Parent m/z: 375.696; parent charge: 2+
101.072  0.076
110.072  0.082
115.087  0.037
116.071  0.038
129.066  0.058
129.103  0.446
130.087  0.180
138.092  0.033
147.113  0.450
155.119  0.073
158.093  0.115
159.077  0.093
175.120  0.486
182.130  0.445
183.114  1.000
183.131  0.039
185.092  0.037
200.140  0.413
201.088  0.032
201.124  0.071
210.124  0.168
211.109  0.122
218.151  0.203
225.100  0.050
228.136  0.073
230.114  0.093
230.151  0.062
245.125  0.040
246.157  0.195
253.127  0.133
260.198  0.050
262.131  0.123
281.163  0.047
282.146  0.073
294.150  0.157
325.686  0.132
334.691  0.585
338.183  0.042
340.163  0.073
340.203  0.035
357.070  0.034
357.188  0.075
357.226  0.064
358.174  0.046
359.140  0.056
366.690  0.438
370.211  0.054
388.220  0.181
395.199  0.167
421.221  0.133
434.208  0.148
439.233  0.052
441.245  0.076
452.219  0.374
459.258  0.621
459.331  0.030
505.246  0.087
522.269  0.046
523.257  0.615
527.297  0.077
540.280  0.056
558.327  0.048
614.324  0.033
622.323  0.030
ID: QVAGTM(+15.99)K
P(correct): 0.99
Mods: oxidation on M6
Protein's organism: Homo sapiens
Precursor neutral mass: 749.377 Da
Order taken from the database: none
Ions assigned:
ion	m/z
y1	147.113
y2	294.150
y3	395.199
y4	452.219
y5	523.257
y5^2	262.131
y6	622.323
b2	228.136
y1-18	129.103
y1-17	130.087
y2-64	230.151
y4-64	388.220
y4-18	434.208
y5-64	459.258
y5-18	505.246
y5-18^2	253.127
y6-64	558.327
b2-18	210.124
b2-17	211.109
b3-18	281.163
b3-17	282.146
b4-18	338.183
b5-18	439.233
b6-64	540.280
a1	101.072
a2	200.140
p-18^2	366.690
internal AGT	230.114

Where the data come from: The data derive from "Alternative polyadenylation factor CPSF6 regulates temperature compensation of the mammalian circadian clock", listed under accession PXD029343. Organism(s): Homo sapiens. The sample: strain: U-2 OS; material: cells. Digestion: trypsin. Precursors were fragmented using HCD; instrument: Q Exactive HF.